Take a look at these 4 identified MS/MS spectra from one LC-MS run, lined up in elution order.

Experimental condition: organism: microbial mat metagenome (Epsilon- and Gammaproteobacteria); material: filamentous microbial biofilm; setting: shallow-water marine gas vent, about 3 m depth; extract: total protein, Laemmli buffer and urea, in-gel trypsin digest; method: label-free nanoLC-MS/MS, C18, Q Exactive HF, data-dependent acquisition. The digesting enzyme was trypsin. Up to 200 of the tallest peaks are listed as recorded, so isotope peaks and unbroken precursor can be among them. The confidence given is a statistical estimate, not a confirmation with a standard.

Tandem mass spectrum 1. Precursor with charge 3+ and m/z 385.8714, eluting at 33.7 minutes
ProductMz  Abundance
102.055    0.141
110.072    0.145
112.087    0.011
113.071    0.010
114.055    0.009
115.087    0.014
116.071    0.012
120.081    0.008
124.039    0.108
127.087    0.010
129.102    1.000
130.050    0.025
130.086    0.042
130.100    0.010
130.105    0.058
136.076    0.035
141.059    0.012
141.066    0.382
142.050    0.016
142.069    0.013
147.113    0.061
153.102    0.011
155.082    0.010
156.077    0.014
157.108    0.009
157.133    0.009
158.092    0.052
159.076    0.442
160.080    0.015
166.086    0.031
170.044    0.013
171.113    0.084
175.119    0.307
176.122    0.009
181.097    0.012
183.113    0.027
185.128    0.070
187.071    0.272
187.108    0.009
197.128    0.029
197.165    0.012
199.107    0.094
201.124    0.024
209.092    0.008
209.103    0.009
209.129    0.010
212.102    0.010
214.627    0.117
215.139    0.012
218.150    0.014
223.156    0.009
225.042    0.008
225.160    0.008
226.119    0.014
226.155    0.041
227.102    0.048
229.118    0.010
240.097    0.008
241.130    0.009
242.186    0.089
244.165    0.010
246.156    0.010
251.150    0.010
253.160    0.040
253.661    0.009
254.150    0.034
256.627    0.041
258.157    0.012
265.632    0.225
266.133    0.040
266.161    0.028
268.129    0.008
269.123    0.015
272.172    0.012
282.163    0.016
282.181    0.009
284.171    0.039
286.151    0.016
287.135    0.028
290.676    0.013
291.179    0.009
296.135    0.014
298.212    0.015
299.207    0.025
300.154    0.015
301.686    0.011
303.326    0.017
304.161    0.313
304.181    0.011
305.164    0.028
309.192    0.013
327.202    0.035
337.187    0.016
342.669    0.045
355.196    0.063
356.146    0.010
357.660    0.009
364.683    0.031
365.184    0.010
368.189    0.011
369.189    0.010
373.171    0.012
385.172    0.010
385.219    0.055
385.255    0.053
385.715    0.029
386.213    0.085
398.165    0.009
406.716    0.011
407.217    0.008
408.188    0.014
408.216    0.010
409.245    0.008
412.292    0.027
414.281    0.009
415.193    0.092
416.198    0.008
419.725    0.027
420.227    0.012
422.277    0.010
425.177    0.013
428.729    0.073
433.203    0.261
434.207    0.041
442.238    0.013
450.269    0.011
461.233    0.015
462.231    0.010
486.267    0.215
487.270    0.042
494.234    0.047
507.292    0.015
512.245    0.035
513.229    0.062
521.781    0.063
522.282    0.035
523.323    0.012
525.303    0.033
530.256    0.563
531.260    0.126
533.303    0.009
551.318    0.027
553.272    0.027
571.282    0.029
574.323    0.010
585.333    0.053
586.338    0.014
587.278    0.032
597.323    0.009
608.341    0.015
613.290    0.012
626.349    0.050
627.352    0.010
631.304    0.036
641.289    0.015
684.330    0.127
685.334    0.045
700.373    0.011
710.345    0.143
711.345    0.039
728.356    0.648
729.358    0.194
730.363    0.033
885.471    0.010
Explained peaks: [(175.119, "y1"), (304.161, "y2"), (433.203, "y3"), (530.256, "y4"), (265.632, "y4++"), (631.304, "y5"), (728.356, "y6"), (364.683, "y6++"), (428.729, "y7++"), (187.071, "b2"), (300.154, "b3"), (214.627, "b4++"), (525.303, "b5"), (626.349, "b6"), (157.108, "y1-H2O"), (158.092, "y1-NH3"), (286.151, "y2-H2O"), (287.135, "y2-NH3"), (415.193, "y3-H2O"), (512.245, "y4-H2O"), (513.229, "y4-NH3"), (256.627, "y4-H2O++"), (613.290, "y5-H2O"), (710.345, "y6-H2O"), (419.725, "y7-H2O++"), (507.292, "b5-H2O"), (254.150, "b5-H2O++"), (608.341, "b6-H2O"), (159.076, "a2"), (171.113, "PT-CO internal"), (181.097, "PT-H2O internal"), (199.107, "PT internal"), (209.092, "PE-H2O internal"), (226.155, "KP internal"), (227.102, "PE internal"), (242.186, "IK internal"), (309.192, "KPT-H2O internal"), (327.202, "KPT internal"), (356.146, "PEE internal"), (102.055, "Imm-E"), (112.087, "Imm-R-NH3"), (160.080, "a2 M+1"), (176.122, "y1 M+1"), (266.133, "y4++ M+1"), (305.164, "y2 M+1"), (365.184, "y6++ M+1"), (416.198, "y3-H2O M+1"), (420.227, "y7-H2O++ M+1"), (434.207, "y3 M+1"), (531.260, "y4 M+1"), (627.352, "b6 M+1"), (711.345, "y6-H2O M+1"), (729.358, "y6 M+1"), (730.363, "y6 M+2")]
Leading candidate: GEIKPTPEER
Match confidence: near certain

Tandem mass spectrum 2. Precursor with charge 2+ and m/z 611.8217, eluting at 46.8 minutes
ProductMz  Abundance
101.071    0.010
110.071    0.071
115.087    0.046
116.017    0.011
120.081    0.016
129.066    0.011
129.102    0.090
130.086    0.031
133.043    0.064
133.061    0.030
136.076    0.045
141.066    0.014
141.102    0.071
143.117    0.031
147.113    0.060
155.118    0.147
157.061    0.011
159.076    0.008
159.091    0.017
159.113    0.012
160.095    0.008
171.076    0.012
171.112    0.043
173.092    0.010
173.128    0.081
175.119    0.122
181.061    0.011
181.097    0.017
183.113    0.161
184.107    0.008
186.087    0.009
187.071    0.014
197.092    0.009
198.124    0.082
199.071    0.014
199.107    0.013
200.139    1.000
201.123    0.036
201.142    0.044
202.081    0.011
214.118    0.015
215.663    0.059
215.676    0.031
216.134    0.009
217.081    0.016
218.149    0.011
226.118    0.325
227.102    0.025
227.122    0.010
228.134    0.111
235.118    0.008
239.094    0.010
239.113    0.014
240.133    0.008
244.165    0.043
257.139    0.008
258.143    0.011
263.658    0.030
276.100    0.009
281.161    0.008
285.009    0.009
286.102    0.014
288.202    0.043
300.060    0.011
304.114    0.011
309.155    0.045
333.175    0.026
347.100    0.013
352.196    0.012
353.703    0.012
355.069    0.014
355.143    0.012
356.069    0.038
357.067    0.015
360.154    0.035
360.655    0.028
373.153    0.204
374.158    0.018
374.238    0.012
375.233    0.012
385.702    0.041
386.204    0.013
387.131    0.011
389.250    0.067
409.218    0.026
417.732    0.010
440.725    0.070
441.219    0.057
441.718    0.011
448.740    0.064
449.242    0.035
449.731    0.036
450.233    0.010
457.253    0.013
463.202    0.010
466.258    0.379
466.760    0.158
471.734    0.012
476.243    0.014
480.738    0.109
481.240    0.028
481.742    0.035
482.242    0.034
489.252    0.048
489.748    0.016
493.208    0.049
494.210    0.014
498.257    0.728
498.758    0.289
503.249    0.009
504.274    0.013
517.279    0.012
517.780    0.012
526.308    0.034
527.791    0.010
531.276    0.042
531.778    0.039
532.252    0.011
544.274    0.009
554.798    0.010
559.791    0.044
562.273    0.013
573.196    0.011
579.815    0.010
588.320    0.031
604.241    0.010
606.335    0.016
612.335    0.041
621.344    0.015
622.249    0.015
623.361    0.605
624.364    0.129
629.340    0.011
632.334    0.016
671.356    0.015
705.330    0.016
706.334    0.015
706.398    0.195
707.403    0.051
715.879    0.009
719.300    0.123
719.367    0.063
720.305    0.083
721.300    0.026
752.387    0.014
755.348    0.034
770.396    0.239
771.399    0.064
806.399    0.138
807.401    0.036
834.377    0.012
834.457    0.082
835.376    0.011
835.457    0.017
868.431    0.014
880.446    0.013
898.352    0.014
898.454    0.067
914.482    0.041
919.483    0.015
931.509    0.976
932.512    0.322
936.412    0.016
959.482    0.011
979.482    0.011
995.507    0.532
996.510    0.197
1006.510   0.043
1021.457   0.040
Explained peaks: [(175.119, "y1"), (288.202, "y2"), (389.250, "y3"), (526.308, "y4"), (623.361, "y5"), (770.396, "y6"), (385.702, "y6++"), (898.454, "y7"), (449.731, "y7++"), (995.507, "y8"), (498.257, "y8++"), (554.798, "y9++"), (228.134, "b2"), (606.335, "y5-NH3"), (706.398, "y6-CH4SO"), (752.387, "y6-H2O"), (353.703, "y6-CH4SO++"), (834.457, "y7-CH4SO"), (880.446, "y7-H2O"), (417.732, "y7-CH4SO++"), (440.725, "y7-H2O++"), (441.219, "y7-NH3++"), (931.509, "y8-CH4SO"), (466.258, "y8-CH4SO++"), (489.252, "y8-H2O++"), (489.748, "y8-NH3++"), (200.139, "a2"), (198.124, "PQ-CO internal"), (226.118, "PQ internal"), (235.118, "PH internal"), (239.113, "HT internal"), (276.100, "QM[+15.9949] internal"), (352.196, "HTL internal"), (373.153, "PQM[+15.9949] internal"), (101.071, "Imm-Q"), (110.071, "Imm-H"), (201.142, "a2 M+1"), (227.122, "PQ internal M+1"), (374.158, "PQM[+15.9949] internal M+1"), (386.204, "y6++ M+1"), (441.718, "y7-NH3++ M+1"), (450.233, "y7++ M+1"), (466.760, "y8-CH4SO++ M+1"), (498.758, "y8++ M+1"), (624.364, "y5 M+1"), (707.403, "y6-CH4SO M+1"), (771.399, "y6 M+1"), (835.457, "y7-CH4SO M+1"), (932.512, "y8-CH4SO M+1"), (996.510, "y8 M+1")]
Leading candidate: NIPQM[+15.9949]PHTLR
Match confidence: near certain

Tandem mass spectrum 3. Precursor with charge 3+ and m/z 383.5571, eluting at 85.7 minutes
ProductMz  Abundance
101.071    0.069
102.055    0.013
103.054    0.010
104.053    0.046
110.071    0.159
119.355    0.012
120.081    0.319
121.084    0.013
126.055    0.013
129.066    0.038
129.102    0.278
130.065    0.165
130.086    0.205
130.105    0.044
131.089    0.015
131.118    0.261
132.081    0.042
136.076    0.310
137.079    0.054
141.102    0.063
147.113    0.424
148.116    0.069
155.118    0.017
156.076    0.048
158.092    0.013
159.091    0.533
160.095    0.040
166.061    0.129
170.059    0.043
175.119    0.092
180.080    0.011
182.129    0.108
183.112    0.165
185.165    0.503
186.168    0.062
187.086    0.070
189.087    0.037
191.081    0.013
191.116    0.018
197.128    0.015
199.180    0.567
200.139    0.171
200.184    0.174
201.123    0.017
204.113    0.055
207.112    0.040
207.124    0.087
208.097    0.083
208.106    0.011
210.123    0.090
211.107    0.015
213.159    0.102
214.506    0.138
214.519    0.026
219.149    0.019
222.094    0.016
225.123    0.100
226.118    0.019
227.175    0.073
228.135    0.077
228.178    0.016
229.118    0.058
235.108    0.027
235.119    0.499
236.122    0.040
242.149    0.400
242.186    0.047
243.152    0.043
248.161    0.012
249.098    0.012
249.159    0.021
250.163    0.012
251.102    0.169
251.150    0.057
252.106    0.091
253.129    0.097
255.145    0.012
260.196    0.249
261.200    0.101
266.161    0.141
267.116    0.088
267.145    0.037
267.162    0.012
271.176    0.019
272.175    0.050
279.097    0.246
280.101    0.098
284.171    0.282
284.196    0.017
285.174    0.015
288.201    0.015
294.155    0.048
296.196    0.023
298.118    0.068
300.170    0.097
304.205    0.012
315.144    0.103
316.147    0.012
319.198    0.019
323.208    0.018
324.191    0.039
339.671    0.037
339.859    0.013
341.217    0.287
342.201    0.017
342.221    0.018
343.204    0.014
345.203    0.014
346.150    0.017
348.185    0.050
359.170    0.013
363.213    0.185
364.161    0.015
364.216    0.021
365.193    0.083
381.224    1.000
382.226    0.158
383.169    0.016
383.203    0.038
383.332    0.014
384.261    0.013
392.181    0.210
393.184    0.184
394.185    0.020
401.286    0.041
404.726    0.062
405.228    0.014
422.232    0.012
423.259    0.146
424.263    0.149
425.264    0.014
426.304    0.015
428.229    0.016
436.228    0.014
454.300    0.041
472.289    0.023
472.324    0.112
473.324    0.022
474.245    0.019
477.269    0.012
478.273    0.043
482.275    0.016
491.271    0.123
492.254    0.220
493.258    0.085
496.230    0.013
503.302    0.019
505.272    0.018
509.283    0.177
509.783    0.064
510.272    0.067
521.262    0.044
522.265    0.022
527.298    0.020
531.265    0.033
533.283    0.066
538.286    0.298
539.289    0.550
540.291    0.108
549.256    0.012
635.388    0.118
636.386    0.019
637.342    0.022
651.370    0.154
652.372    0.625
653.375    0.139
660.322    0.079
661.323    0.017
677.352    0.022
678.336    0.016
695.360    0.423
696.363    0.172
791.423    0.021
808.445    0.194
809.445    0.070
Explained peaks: [(147.113, "y1"), (284.171, "y2"), (381.224, "y3"), (191.116, "y3++"), (509.283, "y4"), (255.145, "y4++"), (695.360, "y5"), (348.185, "y5++"), (808.445, "y6"), (404.726, "y6++"), (242.149, "b2"), (341.217, "b3"), (454.300, "b4"), (129.102, "y1-H2O"), (130.086, "y1-NH3"), (266.161, "y2-H2O"), (267.145, "y2-NH3"), (363.213, "y3-H2O"), (491.271, "y4-H2O"), (492.254, "y4-NH3"), (678.336, "y5-NH3"), (339.671, "y5-NH3++"), (791.423, "y6-NH3"), (225.123, "b2-NH3"), (323.208, "b3-H2O"), (324.191, "b3-NH3"), (426.304, "a4"), (428.229, "IWQ internal"), (527.298, "QVIW internal"), (549.256, "WQPH internal"), (101.071, "Imm-Q"), (110.071, "Imm-H"), (159.091, "Imm-W"), (130.105, "y1-H2O M+1"), (131.089, "y1-NH3 M+1"), (148.116, "y1 M+1"), (160.095, "Imm-W M+1"), (243.152, "b2 M+1"), (267.162, "y2-H2O M+1"), (285.174, "y2 M+1"), (342.221, "b3 M+1"), (364.216, "y3-H2O M+1"), (382.226, "y3 M+1"), (405.228, "y6++ M+1"), (493.258, "y4-NH3 M+1"), (696.363, "y5 M+1"), (809.445, "y6 M+1")]
Leading candidate: LQVIWQPHK
Match confidence: near certain

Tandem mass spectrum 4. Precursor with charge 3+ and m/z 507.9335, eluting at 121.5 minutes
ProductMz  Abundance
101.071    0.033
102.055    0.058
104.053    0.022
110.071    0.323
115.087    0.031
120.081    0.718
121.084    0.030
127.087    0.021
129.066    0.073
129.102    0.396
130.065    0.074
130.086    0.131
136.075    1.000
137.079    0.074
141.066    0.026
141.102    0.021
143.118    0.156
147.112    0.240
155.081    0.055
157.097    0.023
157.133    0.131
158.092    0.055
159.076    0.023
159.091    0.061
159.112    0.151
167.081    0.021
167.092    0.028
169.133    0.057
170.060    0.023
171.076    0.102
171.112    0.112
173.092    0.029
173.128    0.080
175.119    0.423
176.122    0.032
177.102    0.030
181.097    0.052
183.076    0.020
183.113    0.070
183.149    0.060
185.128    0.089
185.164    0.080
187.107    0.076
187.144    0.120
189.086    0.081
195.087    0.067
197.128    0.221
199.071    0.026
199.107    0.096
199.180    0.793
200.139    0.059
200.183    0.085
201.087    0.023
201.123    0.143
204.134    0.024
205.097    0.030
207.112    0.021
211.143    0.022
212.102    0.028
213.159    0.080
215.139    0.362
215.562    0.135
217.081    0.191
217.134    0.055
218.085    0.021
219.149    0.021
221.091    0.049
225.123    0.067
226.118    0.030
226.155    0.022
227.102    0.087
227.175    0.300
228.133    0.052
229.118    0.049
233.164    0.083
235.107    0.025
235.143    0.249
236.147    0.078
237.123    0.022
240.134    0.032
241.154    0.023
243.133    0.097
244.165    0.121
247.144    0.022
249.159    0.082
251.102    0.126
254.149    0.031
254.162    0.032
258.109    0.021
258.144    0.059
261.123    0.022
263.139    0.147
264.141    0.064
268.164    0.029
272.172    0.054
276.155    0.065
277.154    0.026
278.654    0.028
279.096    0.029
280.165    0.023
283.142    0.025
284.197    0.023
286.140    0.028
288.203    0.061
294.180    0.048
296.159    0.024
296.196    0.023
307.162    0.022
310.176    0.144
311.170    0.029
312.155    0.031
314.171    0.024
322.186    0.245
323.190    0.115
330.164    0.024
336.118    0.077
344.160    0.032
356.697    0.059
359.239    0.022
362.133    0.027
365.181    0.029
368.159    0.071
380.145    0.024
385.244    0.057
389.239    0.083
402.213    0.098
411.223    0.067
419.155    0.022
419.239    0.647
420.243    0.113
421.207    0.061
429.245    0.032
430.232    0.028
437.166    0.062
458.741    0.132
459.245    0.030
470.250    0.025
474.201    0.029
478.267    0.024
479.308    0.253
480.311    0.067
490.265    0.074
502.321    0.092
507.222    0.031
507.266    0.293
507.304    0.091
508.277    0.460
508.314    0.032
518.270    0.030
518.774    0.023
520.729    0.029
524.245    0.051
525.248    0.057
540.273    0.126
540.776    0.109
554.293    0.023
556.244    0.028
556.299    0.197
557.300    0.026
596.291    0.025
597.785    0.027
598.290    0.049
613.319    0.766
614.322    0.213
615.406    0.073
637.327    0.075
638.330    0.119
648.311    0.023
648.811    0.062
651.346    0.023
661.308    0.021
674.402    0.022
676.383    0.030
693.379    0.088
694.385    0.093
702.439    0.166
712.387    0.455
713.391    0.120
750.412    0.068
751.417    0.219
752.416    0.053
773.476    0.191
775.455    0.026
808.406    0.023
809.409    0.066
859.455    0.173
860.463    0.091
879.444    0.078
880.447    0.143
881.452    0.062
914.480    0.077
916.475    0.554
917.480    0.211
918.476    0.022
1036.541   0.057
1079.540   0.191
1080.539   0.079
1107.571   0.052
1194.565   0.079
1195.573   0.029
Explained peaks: [(175.119, "y1"), (322.186, "y2"), (419.239, "y3"), (556.299, "y4"), (278.654, "y4++"), (613.319, "y5"), (307.162, "y5++"), (712.387, "y6"), (356.697, "y6++"), (859.455, "y7"), (430.232, "y7++"), (916.475, "y8"), (458.741, "y8++"), (1079.540, "y9"), (540.273, "y9++"), (1194.565, "y10"), (597.785, "y10++"), (648.311, "y11++"), (227.175, "b2"), (158.092, "y1-NH3"), (402.213, "y3-NH3"), (596.291, "y5-NH3"), (199.180, "a2"), (129.102, "VG-CO internal"), (157.097, "VG internal"), (167.092, "GH-CO internal"), (177.102, "GF-CO internal"), (187.144, "LT-CO internal"), (189.086, "TD-CO internal"), (195.087, "GH internal"), (197.128, "LT-H2O internal"), (199.071, "TD-H2O internal"), (205.097, "GF internal"), (215.139, "LT internal"), (217.081, "TD internal"), (219.149, "FV-CO internal"), (221.091, "YG internal"), (247.144, "FV internal"), (251.102, "DY-CO internal"), (279.096, "DY internal"), (312.155, "LTD-H2O internal"), (330.164, "LTD internal"), (336.118, "DYG internal"), (362.133, "TDY-H2O internal"), (368.159, "YGF internal"), (380.145, "TDY internal"), (437.166, "TDYG internal"), (110.071, "Imm-H"), (120.081, "Imm-F"), (136.075, "Imm-Y"), (121.084, "Imm-F M+1"), (137.079, "Imm-Y M+1"), (176.122, "y1 M+1"), (200.183, "a2 M+1"), (218.085, "TD internal M+1"), (323.190, "y2 M+1"), (420.243, "y3 M+1"), (459.245, "y8++ M+1"), (540.776, "y9++ M+1"), (557.300, "y4 M+1"), (614.322, "y5 M+1"), (713.391, "y6 M+1"), (860.463, "y7 M+1"), (917.480, "y8 M+1"), (918.476, "y8 M+2"), (1080.539, "y9 M+1"), (1195.573, "y10 M+1")]
Leading candidate: ILTDYGFVGHPFR
Match confidence: near certain